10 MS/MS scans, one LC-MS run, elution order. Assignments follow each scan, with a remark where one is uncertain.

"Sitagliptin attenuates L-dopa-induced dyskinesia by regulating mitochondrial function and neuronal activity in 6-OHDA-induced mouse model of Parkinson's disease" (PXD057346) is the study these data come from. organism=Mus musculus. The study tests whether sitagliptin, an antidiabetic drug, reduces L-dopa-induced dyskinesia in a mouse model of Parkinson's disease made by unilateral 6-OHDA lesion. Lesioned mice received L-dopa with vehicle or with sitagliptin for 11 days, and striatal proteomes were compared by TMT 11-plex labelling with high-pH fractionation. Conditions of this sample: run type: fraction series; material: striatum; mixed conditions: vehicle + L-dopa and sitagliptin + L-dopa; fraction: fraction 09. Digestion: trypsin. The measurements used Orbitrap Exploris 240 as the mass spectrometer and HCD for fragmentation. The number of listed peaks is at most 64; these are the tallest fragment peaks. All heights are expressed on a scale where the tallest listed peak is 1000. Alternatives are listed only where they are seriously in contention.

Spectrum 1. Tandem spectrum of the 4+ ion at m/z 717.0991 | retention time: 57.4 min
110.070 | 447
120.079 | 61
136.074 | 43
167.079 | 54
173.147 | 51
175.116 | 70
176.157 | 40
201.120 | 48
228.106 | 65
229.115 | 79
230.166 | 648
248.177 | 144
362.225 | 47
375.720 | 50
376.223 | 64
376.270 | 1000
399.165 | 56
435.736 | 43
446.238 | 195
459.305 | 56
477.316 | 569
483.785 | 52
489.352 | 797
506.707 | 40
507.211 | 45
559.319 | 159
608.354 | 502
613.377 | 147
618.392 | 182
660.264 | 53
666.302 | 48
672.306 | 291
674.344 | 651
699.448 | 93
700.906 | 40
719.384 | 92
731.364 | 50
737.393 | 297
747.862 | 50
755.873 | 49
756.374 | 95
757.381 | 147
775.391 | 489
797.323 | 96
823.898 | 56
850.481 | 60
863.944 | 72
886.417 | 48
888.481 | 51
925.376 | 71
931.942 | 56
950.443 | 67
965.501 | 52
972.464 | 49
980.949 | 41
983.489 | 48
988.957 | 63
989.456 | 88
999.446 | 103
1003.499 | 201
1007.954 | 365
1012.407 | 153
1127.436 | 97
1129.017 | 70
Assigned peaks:
y1+	376.27
y2+	477.32
y3+	608.35
y4+	737.39
y5+	850.48
y6+	965.50
y11++	823.90
y14++	988.96
b2+	446.24
b3+	559.32
b4+	674.34
b5+	775.39
b6+	888.48
b7+	1003.50
b11++	756.37
b14++	950.44
b15++	1007.95
b15+++	672.31
b17++	1129.02
y2-H2O+	459.31
y4-H2O+	719.38
b5-H2O+	757.38
b11-NH3++	747.86
b15-NH3++	999.45
internal LD-CO	201.12
internal LD	229.12
imm. H	110.07
whole tag	230.17
y14++ M+1	989.46
Candidate: (+229.16)-SELDTIDSQHRMQEDIEMTK(+229.16) picked at isotope +1 - 99%
Stretches of unproven order: S1-E2, S8-Q9, H10-R11, M12-E14

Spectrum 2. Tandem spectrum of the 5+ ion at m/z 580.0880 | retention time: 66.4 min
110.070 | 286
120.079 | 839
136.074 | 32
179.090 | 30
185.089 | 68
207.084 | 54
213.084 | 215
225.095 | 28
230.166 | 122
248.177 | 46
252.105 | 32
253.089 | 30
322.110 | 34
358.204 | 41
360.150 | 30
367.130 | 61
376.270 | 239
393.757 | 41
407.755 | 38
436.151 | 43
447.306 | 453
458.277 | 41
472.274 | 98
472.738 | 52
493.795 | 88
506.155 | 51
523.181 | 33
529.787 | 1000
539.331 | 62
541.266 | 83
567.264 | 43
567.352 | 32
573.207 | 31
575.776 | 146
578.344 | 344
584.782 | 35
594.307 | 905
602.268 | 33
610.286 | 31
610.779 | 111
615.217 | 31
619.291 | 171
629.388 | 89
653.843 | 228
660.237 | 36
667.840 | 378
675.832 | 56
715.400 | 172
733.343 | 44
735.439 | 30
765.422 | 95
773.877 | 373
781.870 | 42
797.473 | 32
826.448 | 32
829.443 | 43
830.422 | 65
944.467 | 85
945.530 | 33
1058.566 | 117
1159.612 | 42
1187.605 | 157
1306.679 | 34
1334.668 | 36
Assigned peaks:
y1+	376.27
y2+	447.31
y3+	578.34
y4+	715.40
y4++	358.20
y5+	829.44
y8++	575.78
y9++	619.29
y10++	675.83
y11++	733.34
y12++	781.87
b5++	407.76
b6++	472.27
b7+	1058.57
b7++	529.79
b8+	1187.61
b8++	594.31
b9+	1334.67
b9++	667.84
b11++	773.88
b12++	830.42
y8-NH3++	567.26
y9-H2O++	610.29
y9-NH3++	610.78
b3-NH3+	629.39
b5-NH3+	797.47
a8+	1159.61
a9+	1306.68
internal PD-CO	185.09
internal SH-H2O	207.08
internal PD	213.08
internal SH	225.10
internal NH	252.11
internal SHN(-17.03)	322.11
internal FPD	360.15
internal SHN(-17.03)N	436.15
imm. H	110.07
imm. F	120.08
whole tag	230.17
Candidate: (+229.16)-LRFPAEDEFPDLSSHN(-17.03)NHMAK(+229.16) - 70%

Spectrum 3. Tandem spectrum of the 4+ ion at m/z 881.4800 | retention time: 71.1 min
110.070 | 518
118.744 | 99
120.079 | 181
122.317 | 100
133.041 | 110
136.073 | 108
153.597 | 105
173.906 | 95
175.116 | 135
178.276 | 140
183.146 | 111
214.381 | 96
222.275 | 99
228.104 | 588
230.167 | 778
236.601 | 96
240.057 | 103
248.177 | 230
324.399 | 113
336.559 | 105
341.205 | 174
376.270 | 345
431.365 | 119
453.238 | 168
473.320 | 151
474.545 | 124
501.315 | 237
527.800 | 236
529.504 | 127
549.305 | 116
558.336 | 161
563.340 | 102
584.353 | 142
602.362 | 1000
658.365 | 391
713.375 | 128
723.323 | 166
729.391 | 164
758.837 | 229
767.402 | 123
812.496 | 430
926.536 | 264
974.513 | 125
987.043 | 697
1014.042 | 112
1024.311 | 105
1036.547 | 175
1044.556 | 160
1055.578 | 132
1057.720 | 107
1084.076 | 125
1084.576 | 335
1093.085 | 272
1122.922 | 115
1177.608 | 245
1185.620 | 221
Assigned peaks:
y1+	376.27
y16++	987.04
y16+++	658.37
y17++	1044.56
y18++	1093.09
y20++	1185.62
y25+++	974.51
b3+	501.32
b4+	602.36
b6+	812.50
b7+	926.54
y18-H2O++	1084.08
y18-NH3++	1084.58
b4-H2O+	584.35
a3+	473.32
internal PLNQ	453.24
imm. F	120.08
whole tag	230.17
Candidate: (+229.16)-TVATPLNQVANPN(+0.98)SAIFGGARPREEVVQK(+229.16) - 85%
Stretches of unproven order: T1-A3, P5-L6, Q8-V9, A10-N11, S14-Q28

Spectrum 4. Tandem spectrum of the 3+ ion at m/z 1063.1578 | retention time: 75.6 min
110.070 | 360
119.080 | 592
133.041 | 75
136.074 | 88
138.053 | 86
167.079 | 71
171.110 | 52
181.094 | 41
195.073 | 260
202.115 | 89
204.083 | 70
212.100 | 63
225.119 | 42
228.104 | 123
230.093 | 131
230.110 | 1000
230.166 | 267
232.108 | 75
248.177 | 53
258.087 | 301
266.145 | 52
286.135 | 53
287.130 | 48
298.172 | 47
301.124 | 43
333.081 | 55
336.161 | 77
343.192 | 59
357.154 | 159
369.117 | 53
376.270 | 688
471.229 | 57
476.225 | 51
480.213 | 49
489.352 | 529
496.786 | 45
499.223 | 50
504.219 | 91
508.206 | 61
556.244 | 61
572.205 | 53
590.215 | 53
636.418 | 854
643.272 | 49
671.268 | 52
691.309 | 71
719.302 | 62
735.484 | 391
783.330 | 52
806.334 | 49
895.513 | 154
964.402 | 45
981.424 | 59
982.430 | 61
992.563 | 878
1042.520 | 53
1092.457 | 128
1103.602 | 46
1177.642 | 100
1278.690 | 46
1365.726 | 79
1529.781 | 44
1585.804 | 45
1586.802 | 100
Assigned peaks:
y1+	376.27
y2+	489.35
y3+	636.42
y4+	735.48
y5+	895.51
y6+	992.56
y6++	496.79
y8+	1177.64
y9+	1278.69
y10+	1365.73
y12+	1585.80
y16++	1042.52
b2+	230.11
b3+	343.19
y7-NH3+	1103.60
b2-H2O+	212.10
a2+	202.12
internal LG	171.11
internal PC(+57.02)-CO	230.09
internal PC(+57.02)	258.09
internal LGD	286.14
internal TGQ	287.13
internal HY	301.12
internal GDC(+57.02)	333.08
internal PTH	336.16
internal PC(+57.02)V	357.15
internal PTHY	499.22
internal PC(+57.02)VF	504.22
internal PTHYG	556.24
internal PTHYGY	719.30
imm. H	110.07
imm. C(cam)	133.04
imm. Y	136.07
whole tag	230.17
Candidate: TQLGDC(+57.02)SGIGDPTHYGYSTGQPC(+57.02)VFIK(+229.16) - 99%
Stretches of unproven order: T1-Q2, G4-D11, P12-Y15, G16-Y17, G20-Q21

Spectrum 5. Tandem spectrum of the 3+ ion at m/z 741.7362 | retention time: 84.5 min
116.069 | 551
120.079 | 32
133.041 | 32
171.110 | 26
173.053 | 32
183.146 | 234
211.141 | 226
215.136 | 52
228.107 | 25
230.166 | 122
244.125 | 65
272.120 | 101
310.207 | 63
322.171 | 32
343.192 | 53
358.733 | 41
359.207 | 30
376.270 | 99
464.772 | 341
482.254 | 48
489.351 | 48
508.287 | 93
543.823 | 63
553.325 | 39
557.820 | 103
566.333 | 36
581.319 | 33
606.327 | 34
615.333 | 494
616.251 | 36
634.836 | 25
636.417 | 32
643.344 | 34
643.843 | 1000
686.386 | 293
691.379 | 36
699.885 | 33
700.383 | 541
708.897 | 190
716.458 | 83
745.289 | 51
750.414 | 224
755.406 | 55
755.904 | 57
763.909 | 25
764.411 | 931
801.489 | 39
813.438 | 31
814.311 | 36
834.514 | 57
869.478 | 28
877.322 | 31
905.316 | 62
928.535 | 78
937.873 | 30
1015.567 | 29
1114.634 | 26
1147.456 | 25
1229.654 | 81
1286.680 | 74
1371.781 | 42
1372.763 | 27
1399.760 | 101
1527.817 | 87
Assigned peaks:
y1+	116.07
y2+	215.14
b1+	359.21
b2+	716.46
b2++	358.73
b4+	928.54
b4++	464.77
b5+	1015.57
b5++	508.29
b6+	1114.63
b6++	557.82
b7+	1229.65
b7++	615.33
b8+	1286.68
b8++	643.84
b9+	1399.76
b9++	700.38
b10+	1527.82
b10++	764.41
b12++	869.48
b7-H2O++	606.33
b8-H2O++	634.84
b9-H2O++	691.38
b10-H2O++	755.41
b10-NH3++	755.90
internal GL	171.11
internal DG	173.05
internal PL-CO	183.15
internal PL	211.14
internal VDG	272.12
internal PLV	310.21
internal PLVN(+0.98)G	482.25
internal PLVN(+0.98)GV	581.32
whole tag	230.17
Candidate: (+229.16)-EK(+229.16)PDSVDGLQPLVN(+0.98)GVP - 90%
Stretches of unproven order: P3-D4, P11-L12, V13-G15

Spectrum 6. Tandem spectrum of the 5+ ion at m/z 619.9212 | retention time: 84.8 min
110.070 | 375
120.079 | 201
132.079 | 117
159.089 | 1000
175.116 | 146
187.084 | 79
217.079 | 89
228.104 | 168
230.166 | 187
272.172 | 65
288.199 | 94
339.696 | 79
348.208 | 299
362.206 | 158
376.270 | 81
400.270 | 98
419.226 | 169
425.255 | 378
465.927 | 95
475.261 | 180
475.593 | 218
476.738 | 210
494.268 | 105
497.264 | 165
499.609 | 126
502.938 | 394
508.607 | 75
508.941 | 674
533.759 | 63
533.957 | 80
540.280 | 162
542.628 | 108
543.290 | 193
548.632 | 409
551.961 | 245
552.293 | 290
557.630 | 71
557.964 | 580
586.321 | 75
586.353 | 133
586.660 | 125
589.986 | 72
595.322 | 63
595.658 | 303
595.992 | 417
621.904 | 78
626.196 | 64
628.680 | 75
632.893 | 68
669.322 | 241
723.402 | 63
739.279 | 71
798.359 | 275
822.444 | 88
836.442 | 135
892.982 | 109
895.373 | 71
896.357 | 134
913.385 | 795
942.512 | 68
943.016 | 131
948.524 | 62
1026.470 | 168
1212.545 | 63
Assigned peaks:
y1+	175.12
y2+	288.20
y3+	425.26
y4+	540.28
y5+	669.32
y6+	798.36
y7+	913.39
y8+	1026.47
y9+	1212.55
b2+	400.27
b4+	723.40
b4++	362.21
b5++	419.23
b6++	476.74
b7++	533.76
b8+++	475.26
b9+++	508.94
b10++	836.44
b10+++	557.96
b11++	892.98
b11+++	595.66
b12++	942.51
b12+++	628.68
y7-H2O+	895.37
y7-NH3+	896.36
imm. H	110.07
imm. F	120.08
imm. W	159.09
whole tag	230.17
b8+++ M+1	475.59
b11+++ M+1	595.99
b12++ M+1	943.02
Candidate: (+229.16)-GIWHNDNK(+229.16)TFLVWIN(+0.98)EEDHLR - 90%
Stretches of unproven order: G1-I2, W3-H4

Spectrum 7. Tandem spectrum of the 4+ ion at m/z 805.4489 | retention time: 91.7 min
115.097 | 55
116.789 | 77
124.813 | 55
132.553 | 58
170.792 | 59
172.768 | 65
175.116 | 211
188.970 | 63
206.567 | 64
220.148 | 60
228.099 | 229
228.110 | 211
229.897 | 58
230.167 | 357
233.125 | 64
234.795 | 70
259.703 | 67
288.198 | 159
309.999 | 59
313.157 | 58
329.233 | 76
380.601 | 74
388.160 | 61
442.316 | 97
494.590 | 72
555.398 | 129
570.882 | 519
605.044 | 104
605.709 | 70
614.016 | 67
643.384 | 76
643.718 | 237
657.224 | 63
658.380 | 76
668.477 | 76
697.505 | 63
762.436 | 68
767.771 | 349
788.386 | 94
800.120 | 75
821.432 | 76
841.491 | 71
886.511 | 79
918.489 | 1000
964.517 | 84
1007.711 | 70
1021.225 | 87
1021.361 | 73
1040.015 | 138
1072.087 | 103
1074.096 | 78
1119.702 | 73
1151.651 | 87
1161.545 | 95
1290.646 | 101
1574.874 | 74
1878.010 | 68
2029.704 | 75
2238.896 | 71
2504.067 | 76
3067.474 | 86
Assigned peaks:
y1+	175.12
y2+	288.20
y5+	658.38
y6+	821.43
y7+	918.49
y11+	1290.65
b1+	329.23
b2+	442.32
b3+	555.40
b4+	668.48
b6++	570.88
b10+++	605.04
b11+++	643.38
internal LLLK(+229.16)	697.51
whole tag	230.17
b11+++ M+1	643.72
Candidate: (+229.16)-VLLLK(+229.16)DAK(+229.16)EDDSGLDPYIQELR picked at isotope +1 - 90%
Stretches of unproven order: K5-D6, A7-D10, S12-D15, I18-E20

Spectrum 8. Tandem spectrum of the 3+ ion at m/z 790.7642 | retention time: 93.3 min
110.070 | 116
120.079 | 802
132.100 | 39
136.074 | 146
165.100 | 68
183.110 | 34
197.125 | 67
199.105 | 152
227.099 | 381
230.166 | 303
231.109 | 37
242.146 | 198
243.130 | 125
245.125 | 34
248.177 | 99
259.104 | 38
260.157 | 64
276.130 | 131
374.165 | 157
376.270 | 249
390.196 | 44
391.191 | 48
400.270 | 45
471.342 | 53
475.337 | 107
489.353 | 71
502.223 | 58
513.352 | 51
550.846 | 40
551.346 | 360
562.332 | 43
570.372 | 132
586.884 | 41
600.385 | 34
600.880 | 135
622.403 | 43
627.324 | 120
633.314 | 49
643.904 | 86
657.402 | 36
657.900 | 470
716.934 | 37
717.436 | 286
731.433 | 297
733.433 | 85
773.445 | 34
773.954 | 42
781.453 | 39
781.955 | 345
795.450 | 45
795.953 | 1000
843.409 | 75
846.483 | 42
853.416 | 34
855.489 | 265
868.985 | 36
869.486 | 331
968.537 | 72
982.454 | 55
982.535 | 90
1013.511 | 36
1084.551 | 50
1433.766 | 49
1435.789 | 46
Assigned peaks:
y1+	132.10
y2+	260.16
y5+	633.31
b2+	471.34
b6++	551.35
b7++	600.88
b8++	657.90
b9++	731.43
b10++	795.95
b11++	869.49
b13++	982.54
y2-H2O+	242.15
y2-NH3+	243.13
y3-NH3+	390.20
internal PE-CO	199.11
internal PE	227.10
internal FP	245.13
internal FQ	276.13
internal EFP	374.17
internal PEFQ	502.22
imm. F	120.08
whole tag	230.17
Candidate: (+229.16)-KLTGK(+229.16)DVNFEFPEFQL - 90%; alternatively K(+229.16)LTGK(+229.16)DVNFEFPEFQL - 10%
The peaks do not settle the modification site.
Stretches of unproven order: K1-L2, T3-D6, P12-E13

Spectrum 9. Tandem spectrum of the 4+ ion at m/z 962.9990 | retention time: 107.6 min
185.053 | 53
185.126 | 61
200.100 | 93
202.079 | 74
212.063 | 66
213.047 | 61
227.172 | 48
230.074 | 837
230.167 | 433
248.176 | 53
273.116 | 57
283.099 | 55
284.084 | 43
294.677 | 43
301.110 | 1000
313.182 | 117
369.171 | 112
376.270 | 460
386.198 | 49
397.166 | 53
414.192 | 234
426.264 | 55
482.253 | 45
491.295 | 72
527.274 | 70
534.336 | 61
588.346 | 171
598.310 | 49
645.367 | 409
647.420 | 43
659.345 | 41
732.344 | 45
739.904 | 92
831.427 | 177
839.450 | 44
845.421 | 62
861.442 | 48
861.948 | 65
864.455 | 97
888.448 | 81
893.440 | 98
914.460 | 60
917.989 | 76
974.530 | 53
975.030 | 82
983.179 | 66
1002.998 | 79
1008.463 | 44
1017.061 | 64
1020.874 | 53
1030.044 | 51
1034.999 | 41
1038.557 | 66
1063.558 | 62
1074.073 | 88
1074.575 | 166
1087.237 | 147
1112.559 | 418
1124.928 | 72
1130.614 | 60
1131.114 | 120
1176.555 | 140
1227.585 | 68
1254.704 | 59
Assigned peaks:
y1+	376.27
y2+	491.30
y3+	588.35
y3++	294.68
y4+	645.37
y6+	831.43
y9+	1176.56
y15++	1035.00
b2+	230.07
b3+	301.11
b4+	414.19
b5+	527.27
b6+	598.31
b8+	839.45
y7-CH4SO+	914.46
y9-CH4SO+	1112.56
y10-CH4SO+	1227.59
y15-CH4SO++	1003.00
b2-H2O+	212.06
b2-NH3+	213.05
b3-H2O+	283.10
b3-NH3+	284.08
b4-NH3+	397.17
b10-NH3+	1063.56
b15-NH3++	917.99
a2+	202.08
a3+	273.12
a4+	386.20
internal AL	185.13
internal AQ	200.10
internal LL	227.17
internal LAQ	313.18
internal LLAQ	426.26
internal K(+229.16)ADD	659.35
whole tag	230.17
Candidate: DNALLAQLIQDK(+229.16)LDAYK(+229.16)ADDPTM(+15.99)GEGPDK(+229.16) - 90%
Stretches of unproven order: D1-N2, Q7-L8, I9-D14, A15-D20, P21-M23, G24-E25

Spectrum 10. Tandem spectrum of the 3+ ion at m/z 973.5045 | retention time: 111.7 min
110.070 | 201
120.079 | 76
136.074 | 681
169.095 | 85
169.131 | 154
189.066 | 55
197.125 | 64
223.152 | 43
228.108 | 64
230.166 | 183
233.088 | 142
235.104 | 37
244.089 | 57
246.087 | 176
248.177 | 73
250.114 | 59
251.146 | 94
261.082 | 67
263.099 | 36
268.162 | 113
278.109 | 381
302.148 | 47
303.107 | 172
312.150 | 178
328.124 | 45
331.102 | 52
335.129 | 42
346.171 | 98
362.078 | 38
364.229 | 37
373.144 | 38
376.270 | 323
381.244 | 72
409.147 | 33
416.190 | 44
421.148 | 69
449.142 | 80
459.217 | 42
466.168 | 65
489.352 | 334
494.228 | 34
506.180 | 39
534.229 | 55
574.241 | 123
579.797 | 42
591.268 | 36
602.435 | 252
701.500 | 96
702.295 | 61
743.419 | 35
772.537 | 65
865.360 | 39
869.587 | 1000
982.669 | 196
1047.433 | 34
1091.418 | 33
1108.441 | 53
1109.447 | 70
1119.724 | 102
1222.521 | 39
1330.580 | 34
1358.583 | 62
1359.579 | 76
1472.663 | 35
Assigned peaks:
y1+	376.27
y2+	489.35
y3+	602.44
y4+	701.50
y5+	772.54
y6+	869.59
y7+	982.67
y8+	1119.72
b2+	278.11
b3+	409.15
b4+	466.17
b2-NH3+	261.08
b4-NH3+	449.14
a2+	250.11
internal PA	169.10
internal PV-CO	169.13
internal MG	189.07
internal PV	197.13
internal LH-CO	223.15
internal DF-CO	235.10
internal DQ	244.09
internal NM	246.09
internal LH	251.15
internal DF	263.10
internal GLP	268.16
internal MGL	302.15
internal NMG	303.11
internal PVD	312.15
internal LHL	364.23
internal LPAV	381.24
internal NMGL	416.19
internal PVDF	459.22
internal NELH	494.23
internal DFDQ	506.18
internal PVDFD	574.24
internal PVDFDQ	702.30
imm. H	110.07
imm. F	120.08
imm. Y	136.07
whole tag	230.17
Candidate: YNMGLPVDFDQYNELHLPAVILK(+229.16) - 99%
Stretches of unproven order: Y1-N2, L5-L15